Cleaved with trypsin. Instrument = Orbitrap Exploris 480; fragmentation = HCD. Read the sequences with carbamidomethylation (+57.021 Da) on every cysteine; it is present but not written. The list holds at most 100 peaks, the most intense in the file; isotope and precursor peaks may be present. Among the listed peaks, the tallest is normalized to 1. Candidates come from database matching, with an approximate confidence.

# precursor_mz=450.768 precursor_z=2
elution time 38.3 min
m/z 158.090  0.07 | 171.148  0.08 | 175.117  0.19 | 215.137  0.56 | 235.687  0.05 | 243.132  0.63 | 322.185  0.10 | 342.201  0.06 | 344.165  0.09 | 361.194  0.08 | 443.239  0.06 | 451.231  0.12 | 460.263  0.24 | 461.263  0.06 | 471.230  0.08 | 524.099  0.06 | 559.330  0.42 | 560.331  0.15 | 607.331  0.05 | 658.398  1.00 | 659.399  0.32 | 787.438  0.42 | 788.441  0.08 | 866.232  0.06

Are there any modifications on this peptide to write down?
No, none to report.

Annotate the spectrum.
175.12 is y1 +R, 361.19 is y2 +W, 460.26 is y3 +V, 559.33 is y4 +V, 658.40 is y5 +V, 787.44 is y6 +E, 243.13 is b2 +LE, 342.20 is b3 +V, 158.09 is y1-NH3, 344.17 is y2-NH3, 443.24 is y3-NH3, 215.14 is a2, 461.26 is y3 iso1, 560.33 is y4 iso1, 659.40 is y5 iso1, 788.44 is y6 iso1

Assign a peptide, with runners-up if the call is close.
#1 LEVVVWR (very strong)

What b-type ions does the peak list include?
b2 and b3.

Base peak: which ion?
Identity of m/z 658.398: y5 - the last 5 residues (VVVWR), charge 1+.

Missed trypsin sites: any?
No, none.